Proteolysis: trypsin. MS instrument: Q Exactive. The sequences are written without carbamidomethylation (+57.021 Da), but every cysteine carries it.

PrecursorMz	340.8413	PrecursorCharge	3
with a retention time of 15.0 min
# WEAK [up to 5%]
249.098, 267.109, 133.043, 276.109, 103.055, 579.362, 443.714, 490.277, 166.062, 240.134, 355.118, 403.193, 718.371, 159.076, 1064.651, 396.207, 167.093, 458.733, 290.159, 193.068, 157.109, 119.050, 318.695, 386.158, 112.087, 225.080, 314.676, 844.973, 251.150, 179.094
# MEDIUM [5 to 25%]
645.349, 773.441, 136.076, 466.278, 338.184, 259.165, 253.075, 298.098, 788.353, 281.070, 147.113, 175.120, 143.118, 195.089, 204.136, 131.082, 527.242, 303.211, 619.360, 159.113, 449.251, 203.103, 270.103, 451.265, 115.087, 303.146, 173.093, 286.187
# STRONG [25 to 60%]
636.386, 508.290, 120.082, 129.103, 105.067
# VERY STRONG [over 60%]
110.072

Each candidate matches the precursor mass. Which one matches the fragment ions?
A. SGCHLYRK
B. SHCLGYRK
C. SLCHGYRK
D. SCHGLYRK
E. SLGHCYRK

Candidate D, SCHGLYRK. b and y ion matches: 4 for A, 6 for B, 3 for C, 8 for D and 3 for E.

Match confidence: confident, 99%
Fragment annotation: 147.113 [y1 +K] | 303.211 [y2 +R] | 466.278 [y3 +Y] | 579.362 [y4 +L] | 636.386 [y5 +G] | 318.695 [y5²⁺] | 773.441 [y6 +H] | 193.068 [b3²⁺ +SCH] | 129.103 [y1-H2O] | 286.187 [y2-NH3] | 449.251 [y3-NH3] | 619.360 [y5-NH3] | 355.118 [internal-CHG] | 490.277 [internal-GLYR] | 110.072 [imm(H)] | 112.087 [imm(R-NH3)] | 133.043 [imm(C(cam))] | 136.076 [imm(Y)]